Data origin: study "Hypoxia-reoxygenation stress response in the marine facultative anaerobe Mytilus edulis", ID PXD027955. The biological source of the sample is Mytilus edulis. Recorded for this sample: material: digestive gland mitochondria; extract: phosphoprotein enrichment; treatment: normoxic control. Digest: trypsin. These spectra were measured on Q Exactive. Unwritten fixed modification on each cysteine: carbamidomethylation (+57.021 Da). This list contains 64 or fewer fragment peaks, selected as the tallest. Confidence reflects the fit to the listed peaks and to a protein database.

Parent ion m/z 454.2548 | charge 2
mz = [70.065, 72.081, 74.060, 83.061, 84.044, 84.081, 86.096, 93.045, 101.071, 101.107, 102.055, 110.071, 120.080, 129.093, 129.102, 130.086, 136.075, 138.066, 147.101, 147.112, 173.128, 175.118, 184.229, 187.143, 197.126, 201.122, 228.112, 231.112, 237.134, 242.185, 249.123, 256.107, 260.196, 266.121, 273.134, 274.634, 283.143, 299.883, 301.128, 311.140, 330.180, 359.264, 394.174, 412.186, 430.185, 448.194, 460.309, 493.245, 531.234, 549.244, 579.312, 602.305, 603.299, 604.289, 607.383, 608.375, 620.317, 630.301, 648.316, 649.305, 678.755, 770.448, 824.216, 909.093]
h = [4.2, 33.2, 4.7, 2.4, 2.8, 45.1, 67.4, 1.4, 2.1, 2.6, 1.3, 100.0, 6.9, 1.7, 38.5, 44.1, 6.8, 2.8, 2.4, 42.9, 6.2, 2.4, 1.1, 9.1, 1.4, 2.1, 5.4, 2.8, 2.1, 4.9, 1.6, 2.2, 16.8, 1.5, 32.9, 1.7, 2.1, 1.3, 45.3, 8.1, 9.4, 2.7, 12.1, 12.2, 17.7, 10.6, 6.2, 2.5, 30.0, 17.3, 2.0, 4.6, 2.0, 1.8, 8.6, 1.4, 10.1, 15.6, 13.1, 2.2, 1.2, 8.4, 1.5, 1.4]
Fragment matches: {"147.112": "y1 +K", "260.196": "y2 +L", "359.264": "y3 +V", "460.309": "y4 +T", "607.383": "y5 +F", "770.448": "y6 +Y", "301.128": "b2 +HY", "448.194": "b3 +F", "549.244": "b4 +T", "648.316": "b5 +V", "129.102": "y1-H2O", "130.086": "y1-NH3", "242.185": "y2-H2O", "430.185": "b3-H2O", "531.234": "b4-H2O", "266.121": "b4-H2O++", "630.301": "b5-H2O", "273.134": "a2", "620.317": "a5", "173.128": "TV-CO internal", "201.122": "TV internal", "231.112": "FT-H2O internal", "249.123": "FT internal", "283.143": "YF-CO internal", "311.140": "YF internal", "394.174": "YFT-H2O internal", "412.186": "YFT internal", "72.081": "V immonium", "74.060": "T immonium", "84.081": "K-NH3 immonium", "86.096": "L/I immonium", "101.107": "K immonium", "110.071": "H immonium", "120.080": "F immonium", "136.075": "Y immonium"}
Top hit: HYFTVLK (firm, 99%)
Calculated mass: 906.4963 Da; Intensity explained: 90%; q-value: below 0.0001; Source protein: CYC1 (MEDL_29731, A0A8S3S9P6); Location: 289-295; Protein's organism: Mytilus edulis; Measured neutral mass: 906.495 Da; Order not fixed by the main ion series: none